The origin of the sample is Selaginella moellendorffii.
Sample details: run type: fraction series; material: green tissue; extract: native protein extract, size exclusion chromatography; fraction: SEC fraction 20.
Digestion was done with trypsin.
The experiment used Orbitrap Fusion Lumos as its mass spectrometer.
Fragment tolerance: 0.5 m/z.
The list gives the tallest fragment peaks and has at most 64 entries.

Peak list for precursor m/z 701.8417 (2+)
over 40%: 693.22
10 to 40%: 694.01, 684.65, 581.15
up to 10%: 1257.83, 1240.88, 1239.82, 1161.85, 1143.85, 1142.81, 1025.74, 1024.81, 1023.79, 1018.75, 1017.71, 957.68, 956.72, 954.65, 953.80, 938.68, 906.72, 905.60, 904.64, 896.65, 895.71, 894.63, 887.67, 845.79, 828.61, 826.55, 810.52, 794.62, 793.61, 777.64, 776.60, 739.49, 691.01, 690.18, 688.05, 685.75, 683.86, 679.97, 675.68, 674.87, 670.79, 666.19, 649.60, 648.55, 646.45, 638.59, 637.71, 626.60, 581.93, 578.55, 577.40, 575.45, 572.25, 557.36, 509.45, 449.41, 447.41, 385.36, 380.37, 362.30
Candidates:
1. ELHETFAQWNK [99%]
Elemental formula: C64H91N17O19; Theoretical neutral mass: 1401.6677 Da; Mass error: +0.8 ppm; Matched intensity: 56%; Cleavages seen: 7 of 10; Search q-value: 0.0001; From protein: 6-phosphogluconate dehydrogenase, decarboxylating (SELMODRAFT_168478, D8R545); Organism: Selaginella moellendorffii
Labelled peaks: 362.30 b3-18, 447.41 y3, 509.45 b4, 581.15 y9^2, 646.45 y5, 693.22 p-18^2, 776.60 y6-17, 793.61 y6, 794.62 y6 isotope, 828.61 b7, 894.63 y7, 895.71 y7 isotope, 938.68 b8-18, 956.72 b8, 957.68 b8 isotope, 1023.79 y8